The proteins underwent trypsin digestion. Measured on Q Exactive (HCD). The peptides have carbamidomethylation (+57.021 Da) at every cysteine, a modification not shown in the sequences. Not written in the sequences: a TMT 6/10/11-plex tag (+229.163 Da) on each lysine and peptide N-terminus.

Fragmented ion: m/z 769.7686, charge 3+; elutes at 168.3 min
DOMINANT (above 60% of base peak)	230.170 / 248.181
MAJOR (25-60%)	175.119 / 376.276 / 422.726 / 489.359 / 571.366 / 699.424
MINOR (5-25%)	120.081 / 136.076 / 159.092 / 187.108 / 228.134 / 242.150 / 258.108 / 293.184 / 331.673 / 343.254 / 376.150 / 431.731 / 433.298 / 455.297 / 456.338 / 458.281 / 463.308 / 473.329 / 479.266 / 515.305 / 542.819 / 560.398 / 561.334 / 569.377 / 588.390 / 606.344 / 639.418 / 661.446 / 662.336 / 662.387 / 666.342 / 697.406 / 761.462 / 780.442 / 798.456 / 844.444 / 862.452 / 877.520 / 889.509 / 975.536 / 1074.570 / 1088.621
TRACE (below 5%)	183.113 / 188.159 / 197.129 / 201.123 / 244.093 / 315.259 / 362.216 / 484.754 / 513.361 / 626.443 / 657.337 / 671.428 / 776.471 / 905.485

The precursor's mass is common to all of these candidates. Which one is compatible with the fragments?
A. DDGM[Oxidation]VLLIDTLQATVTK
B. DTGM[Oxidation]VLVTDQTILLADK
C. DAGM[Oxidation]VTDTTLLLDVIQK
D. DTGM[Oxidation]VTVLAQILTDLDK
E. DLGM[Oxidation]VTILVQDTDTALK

E: DLGM[Oxidation]VTILVQDTDTALK. Ion types: b and y; matched: 1 for A, 2 for B, 1 for C, 1 for D and 12 for E.

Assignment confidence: 0.99
Ion assignments: 230.170 [tag ion]; 376.276 [y1]; 489.359 [y2]; 662.336 [b4]; 975.536 [b7]; 844.444 [b6-H2O]; 862.452 [b6]; 515.305 [b3]; 661.446 [y4]; 798.456 [b6-CH4SO]; 877.520 [y6]; 458.281 [b2]; 1088.621 [b8]; 560.398 [y3]; 697.406 [b5-CH4SO]; 776.471 [y5]